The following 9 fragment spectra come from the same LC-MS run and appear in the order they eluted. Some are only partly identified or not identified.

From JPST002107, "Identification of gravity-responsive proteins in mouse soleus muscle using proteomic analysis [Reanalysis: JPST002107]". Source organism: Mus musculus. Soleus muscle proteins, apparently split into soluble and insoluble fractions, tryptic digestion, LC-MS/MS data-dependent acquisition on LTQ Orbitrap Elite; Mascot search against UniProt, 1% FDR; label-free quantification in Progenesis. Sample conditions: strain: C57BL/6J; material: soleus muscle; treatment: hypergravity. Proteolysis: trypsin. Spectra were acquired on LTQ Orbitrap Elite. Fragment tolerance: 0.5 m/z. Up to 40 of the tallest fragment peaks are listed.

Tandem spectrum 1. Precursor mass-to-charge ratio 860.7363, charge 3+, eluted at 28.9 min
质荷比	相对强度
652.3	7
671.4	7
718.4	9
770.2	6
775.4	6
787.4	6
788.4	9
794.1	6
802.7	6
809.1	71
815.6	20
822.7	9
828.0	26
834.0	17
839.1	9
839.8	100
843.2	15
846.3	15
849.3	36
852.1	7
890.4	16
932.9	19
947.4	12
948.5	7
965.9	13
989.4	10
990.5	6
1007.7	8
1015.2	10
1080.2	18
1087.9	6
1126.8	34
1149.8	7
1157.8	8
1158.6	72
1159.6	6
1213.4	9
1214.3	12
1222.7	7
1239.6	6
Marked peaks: no assignments
Peptide call: no reliable match

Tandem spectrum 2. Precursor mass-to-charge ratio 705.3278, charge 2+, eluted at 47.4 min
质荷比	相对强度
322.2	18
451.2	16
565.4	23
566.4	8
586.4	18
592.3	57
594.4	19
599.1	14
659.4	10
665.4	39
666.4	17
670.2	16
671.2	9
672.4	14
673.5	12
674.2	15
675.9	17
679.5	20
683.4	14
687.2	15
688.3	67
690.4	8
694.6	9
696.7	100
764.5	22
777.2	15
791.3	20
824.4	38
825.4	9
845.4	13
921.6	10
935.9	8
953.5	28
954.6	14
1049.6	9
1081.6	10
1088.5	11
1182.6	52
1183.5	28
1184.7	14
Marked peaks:
m/z 322.2: y2
m/z 451.2: y3
m/z 565.4: y4
m/z 566.4: y4 iso1
m/z 586.4: b5
m/z 696.7: precursor-H2O++
m/z 824.4: y6
m/z 825.4: y6 iso1
m/z 845.4: b7
m/z 953.5: y7
m/z 954.6: y7 iso1
m/z 1081.6: y8
m/z 1088.5: b9
m/z 1182.6: y9
m/z 1183.5: y9 iso1
Peptide call: (cam)-GITQEQMNEFR
Match probability: 65%
Next best: -

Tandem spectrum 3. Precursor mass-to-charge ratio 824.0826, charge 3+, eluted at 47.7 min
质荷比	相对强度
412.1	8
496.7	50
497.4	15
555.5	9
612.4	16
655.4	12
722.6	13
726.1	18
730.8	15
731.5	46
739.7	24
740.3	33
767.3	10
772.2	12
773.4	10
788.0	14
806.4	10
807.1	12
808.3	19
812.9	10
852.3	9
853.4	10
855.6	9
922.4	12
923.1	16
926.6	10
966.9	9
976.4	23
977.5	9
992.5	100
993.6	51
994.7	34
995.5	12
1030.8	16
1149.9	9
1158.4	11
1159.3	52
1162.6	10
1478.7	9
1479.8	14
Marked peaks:
m/z 412.1: b5
m/z 496.7: y10++
m/z 555.5: y5
m/z 612.4: y6
m/z 740.3: b17++
m/z 922.4: y19++
m/z 992.5: y10
m/z 993.6: y10 iso1
m/z 1158.4: y25++
m/z 1162.6: y12
m/z 1478.7: b17
Peptide call: GPP(ox)GSAGSPGKDGLNGLP(ox)GPIGPP(ox)GP(ox)R
Match probability: 15%
Next best: GPP(ox)GSAGSPGKDGLNGLP(ox)GPIGP(ox)P(ox)GPR (prob. 15%)
These differ only in where the modification sits.

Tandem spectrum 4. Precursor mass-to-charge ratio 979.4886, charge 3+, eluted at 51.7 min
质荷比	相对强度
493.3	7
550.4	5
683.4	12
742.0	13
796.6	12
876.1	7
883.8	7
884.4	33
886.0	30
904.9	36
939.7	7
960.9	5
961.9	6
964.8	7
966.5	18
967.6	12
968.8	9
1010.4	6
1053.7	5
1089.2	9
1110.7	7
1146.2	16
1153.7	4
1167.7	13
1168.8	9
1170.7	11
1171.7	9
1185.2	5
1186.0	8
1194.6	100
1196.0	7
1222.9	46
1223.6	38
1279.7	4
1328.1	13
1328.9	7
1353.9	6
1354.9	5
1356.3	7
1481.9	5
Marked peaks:
m/z 493.3: b6
m/z 550.4: b7
m/z 683.4: y7
m/z 796.6: y8
m/z 884.4: y19++
m/z 904.9: y30+++ or b21-H2O++
m/z 960.9: y32+++
m/z 966.5: y10
m/z 1053.7: y11
m/z 1089.2: y24++
m/z 1110.7: y12
m/z 1153.7: b14-NH3
m/z 1167.7: y13
m/z 1168.8: y13 iso1
m/z 1170.7: b14
m/z 1171.7: b14 iso1
m/z 1185.2: y26-H2O++
m/z 1222.9: y27++
m/z 1328.1: y29++
m/z 1353.9: y15
m/z 1354.9: y15 iso1
m/z 1356.3: y30++
m/z 1481.9: y16
Peptide call: GPAGPIGPP(ox)GPAGQP(ox)GDKGEGGSP(ox)GLP(ox)GIAGPR
Match probability: 60%
Next best: -

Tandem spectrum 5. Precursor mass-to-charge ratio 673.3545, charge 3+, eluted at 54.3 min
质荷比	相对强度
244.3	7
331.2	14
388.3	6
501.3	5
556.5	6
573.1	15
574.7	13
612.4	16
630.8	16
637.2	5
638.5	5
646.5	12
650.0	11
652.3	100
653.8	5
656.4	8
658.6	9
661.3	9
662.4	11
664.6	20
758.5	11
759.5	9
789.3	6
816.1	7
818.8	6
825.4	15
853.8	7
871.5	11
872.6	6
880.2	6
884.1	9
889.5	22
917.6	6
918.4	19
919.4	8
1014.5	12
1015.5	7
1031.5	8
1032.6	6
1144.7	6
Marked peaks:
m/z 388.3: y3
m/z 574.7: y9++ or b9++
m/z 612.4: y5-H2O or y14+++
m/z 630.8: b10++
m/z 638.5: y10++
m/z 650.0: y15+++
m/z 758.5: y6
m/z 825.4: y13++
m/z 871.5: y7 or b7
m/z 880.2: b14++
m/z 917.6: y14++
Peptide call: ALK(cam)DEEKM(ox)ELQEIQLK
Match probability: 25%
Next best: (cam)-ALKDEEKM(ox)ELQEIQLK (prob. 10%); ALKD(cam)EEKM(ox)ELQEIQLK (prob. 10%); ALKDE(cam)EKM(ox)ELQEIQLK (prob. 10%)
These differ only in where the modification sits.

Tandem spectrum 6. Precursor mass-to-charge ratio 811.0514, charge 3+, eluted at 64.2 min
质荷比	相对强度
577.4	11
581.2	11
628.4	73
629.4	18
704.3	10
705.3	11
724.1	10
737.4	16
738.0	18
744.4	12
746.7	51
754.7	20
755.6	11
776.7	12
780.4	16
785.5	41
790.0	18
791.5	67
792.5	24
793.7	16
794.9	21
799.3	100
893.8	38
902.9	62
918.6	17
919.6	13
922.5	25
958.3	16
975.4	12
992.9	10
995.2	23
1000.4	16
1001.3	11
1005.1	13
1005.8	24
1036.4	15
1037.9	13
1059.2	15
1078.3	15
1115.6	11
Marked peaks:
m/z 577.4: b4
m/z 628.4: y6
m/z 629.4: y6 iso1
m/z 744.4: b6-H2O
m/z 746.7: b14-H2O++
m/z 791.5: y7
m/z 792.5: y7 iso1
m/z 902.9: b16++
m/z 922.5: y8
m/z 975.4: b8
m/z 1036.4: b19++
Peptide call: (cam)-KDLYANNVMSGGTTMYPGIADR
Match probability: 15%
Next best: K(cam)DLYANNVMSGGTTMYPGIADR (prob. 10%); KDLYANNVM(cam)SGGTTMYPGIADR (prob. 5%); KD(cam)LYANNVMSGGTTMYPGIADR (prob. 5%)
These differ only in where the modification sits.

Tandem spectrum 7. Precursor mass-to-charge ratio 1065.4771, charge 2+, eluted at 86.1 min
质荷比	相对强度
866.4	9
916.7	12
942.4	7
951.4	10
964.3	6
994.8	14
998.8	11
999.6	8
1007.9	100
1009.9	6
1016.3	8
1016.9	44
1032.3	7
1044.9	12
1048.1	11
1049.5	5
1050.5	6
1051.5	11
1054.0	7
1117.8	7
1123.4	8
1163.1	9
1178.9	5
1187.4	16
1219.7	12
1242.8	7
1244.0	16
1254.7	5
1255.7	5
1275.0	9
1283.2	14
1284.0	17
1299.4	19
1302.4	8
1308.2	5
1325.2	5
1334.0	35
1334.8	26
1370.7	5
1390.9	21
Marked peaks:
m/z 1016.9: precursor-H3PO4++
m/z 1049.5: b9
m/z 1370.7: b12
Peptide call: YKAISEELDHALNDMTS(ph)I
Match probability: 45%
Next best: YKAISEELDHALNDMT(ph)SI (prob. 10%)
These differ only in where the modification sits.

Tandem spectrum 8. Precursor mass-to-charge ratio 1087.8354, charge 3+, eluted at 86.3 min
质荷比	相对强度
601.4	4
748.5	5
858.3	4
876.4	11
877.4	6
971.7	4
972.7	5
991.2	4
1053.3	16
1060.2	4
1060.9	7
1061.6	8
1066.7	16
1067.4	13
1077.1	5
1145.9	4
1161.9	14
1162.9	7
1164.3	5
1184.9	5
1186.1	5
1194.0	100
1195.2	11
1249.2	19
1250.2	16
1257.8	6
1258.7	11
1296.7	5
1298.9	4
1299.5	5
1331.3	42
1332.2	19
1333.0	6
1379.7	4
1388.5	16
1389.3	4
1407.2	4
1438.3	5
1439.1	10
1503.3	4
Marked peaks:
m/z 601.4: b5
m/z 748.5: b6
m/z 876.4: b7
m/z 971.7: y17++
m/z 1194.0: y21++
m/z 1257.8: y22++
m/z 1296.7: y10
m/z 1331.3: y23++
m/z 1438.3: y25++
Peptide call: C(cam)PETLFQPSFIGMESAGIH(cam)ETTYNSIM(ox)K
Match probability: 15%
Next best: C(cam)PETLFQPSFIGMESAGIHE(cam)TTYNSIM(ox)K (prob. 10%)
These differ only in where the modification sits.

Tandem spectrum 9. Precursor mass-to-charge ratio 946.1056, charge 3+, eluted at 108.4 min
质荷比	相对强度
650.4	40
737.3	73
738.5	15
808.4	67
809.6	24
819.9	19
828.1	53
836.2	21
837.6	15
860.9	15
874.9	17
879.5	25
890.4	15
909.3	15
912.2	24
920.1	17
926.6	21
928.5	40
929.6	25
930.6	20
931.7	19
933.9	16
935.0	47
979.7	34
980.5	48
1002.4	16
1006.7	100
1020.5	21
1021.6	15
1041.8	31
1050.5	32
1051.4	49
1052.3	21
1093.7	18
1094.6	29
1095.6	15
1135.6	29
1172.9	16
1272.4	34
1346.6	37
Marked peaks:
m/z 650.4: y6
m/z 737.3: y7 or b5
m/z 808.4: y8
m/z 828.1: b13++
m/z 836.2: b6
m/z 879.5: y9
m/z 890.4: b7-NH3
m/z 909.3: y17++
m/z 920.1: b15-H2O++
m/z 979.7: b16++
m/z 980.5: y10
m/z 1020.5: b8
m/z 1021.6: b8 iso1
m/z 1050.5: y20++ or b18++
m/z 1051.4: y11
m/z 1052.3: y11 iso1
m/z 1135.6: b9
Peptide call: EK(carb)LC(cam)YVALDFENEMATAASSSSLEK
Match probability: 25%
Next best: (carb)-EKLC(cam)YVALDFENEMATAASSSSLEK (prob. 10%)
These differ only in where the modification sits.